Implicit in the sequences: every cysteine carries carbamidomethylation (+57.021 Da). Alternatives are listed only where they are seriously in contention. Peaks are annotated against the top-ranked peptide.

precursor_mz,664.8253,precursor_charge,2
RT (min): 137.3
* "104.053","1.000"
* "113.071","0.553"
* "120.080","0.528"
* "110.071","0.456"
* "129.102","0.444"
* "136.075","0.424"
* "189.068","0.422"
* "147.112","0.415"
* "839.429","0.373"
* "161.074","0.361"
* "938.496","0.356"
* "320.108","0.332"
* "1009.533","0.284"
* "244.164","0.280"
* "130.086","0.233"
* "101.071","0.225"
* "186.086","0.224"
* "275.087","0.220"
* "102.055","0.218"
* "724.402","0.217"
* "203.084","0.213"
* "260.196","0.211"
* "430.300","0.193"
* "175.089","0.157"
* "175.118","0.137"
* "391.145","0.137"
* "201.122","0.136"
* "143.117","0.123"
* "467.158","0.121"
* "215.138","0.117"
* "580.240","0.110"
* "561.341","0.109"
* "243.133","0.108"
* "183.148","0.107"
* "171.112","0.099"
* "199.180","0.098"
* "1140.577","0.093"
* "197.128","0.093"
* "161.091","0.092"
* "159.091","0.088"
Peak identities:
- y1, 147.112
- y2, 260.196
- y4, 430.300
- y5, 561.341
- y6, 724.402
- y7, 839.429
- y8, 938.496
- y9, 1009.533
- y10, 1140.577
- b2, 189.068
- b3, 320.108
- b4, 391.145
- y1-H2O, 129.102
- y1-NH3, 130.086
- a2, 161.074
- int AV-CO, 143.117
- int AV, 171.112
- int MA-CO, 175.089
- int MA, 203.084
- int DYMG, 467.158
- M immonium, 104.053
- Y immonium, 136.075
Likeliest peptide: GMMAVDYMGLLK (prob. 0.99)
Modified residues: none; Molecular formula: C58H97N13O16S3; Precursor mass error: +1.7 ppm; Matched intensity: 63%; Bond coverage: 9 of 11

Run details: Taxonomy: Sparus aurata. Sample details: material: skin mucus; treatment: hypoxia. Digestion was done with trypsin. Which instrument? Q Exactive.